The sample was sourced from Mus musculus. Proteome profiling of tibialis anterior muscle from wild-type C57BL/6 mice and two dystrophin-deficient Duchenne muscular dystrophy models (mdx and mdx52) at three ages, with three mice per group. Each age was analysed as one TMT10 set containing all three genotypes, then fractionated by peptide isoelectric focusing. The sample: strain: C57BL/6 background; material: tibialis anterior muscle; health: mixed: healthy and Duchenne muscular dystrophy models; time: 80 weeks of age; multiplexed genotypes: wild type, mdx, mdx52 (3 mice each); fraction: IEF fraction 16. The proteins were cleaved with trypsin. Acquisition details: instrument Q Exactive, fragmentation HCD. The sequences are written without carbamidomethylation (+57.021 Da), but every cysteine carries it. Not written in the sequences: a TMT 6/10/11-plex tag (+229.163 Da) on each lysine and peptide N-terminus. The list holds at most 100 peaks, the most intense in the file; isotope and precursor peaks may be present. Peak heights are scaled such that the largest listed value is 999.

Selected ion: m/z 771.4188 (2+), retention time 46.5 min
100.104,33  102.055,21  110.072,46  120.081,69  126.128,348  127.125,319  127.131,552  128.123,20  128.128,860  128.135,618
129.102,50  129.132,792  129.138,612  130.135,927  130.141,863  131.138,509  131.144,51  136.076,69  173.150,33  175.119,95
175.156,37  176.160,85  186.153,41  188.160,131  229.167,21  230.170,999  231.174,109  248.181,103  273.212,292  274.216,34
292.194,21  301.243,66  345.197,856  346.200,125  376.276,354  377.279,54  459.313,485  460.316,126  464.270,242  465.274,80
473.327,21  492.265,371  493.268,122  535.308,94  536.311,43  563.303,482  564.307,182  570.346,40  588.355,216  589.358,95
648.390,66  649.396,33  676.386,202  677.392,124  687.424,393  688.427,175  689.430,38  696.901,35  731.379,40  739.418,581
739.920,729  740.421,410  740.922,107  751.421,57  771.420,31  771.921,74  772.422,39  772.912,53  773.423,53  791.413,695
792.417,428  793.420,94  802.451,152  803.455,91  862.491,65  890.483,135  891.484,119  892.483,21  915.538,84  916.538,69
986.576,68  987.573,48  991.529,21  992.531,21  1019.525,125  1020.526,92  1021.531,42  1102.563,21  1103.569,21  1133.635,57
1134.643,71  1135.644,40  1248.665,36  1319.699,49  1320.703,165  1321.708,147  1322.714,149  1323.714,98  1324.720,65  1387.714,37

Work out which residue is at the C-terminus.
Lysine, i.e. K.

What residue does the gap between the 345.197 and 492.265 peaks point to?
The separation is 147.068, consistent with phenylalanine (F) at residue mass 147.068.

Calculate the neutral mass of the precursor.
Using (m/z − 1.00728) × 2, the mass is 1540.823 Da.

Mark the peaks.
Imm-E 102.06, Imm-F 120.08, reporter ion 126.13, reporter ion 127.13, reporter ion 127.13, reporter ion 128.12, reporter ion 128.13, reporter ion 128.14, reporter ion 129.13, reporter ion 129.14, reporter ion 130.14, reporter ion 130.14, reporter ion 131.14, reporter ion 131.14, tag ion 230.17, tag ion 13C 231.17, b1 345.20, b1 13C 346.20, y1 376.28, y1 13C 377.28, y2-CH4SO 459.31, y2-CH4SO 13C 460.32, a2 464.27, a2 13C 465.27, b2 492.27, b2 13C 493.27, a3 535.31, a3 13C 536.31, b3 563.30, b3 13C 564.31, y3-CH4SO 588.36, y3-CH4SO 13C 589.36, a4 648.39, a4 13C 649.40, b4 676.39, b4 13C 677.39, y4-CH4SO 687.42, y4-CH4SO 13C 688.43, y4-CH4SO 13C2 689.43, p-CH4SO++ 739.42, p-CH4SO++ 13C 739.92, p-CH4SO++ 13C2 740.42, p-CH4SO++ 13C3 740.92, y4 751.42, p++ 771.42, b5 791.41, b5 13C 792.42, b5 13C2 793.42, y5-CH4SO 802.45, y5-CH4SO 13C 803.46, a6 862.49, b6 890.48, b6 13C 891.48, b6 13C2 892.48, y6-CH4SO 915.54, y6-CH4SO 13C 916.54, y7-CH4SO 986.58, y7-CH4SO 13C 987.57, a7 991.53, a7 13C 992.53, b7 1019.53, b7 13C 1020.53, b7 13C2 1021.53, b8-CH4SO 1102.56, b8-CH4SO 13C 1103.57, y8-CH4SO 1133.64, y8-CH4SO 13C 1134.64, y8-CH4SO 13C2 1135.64

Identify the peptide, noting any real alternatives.
DFALDVEM[Oxidation]K
Probability: 99%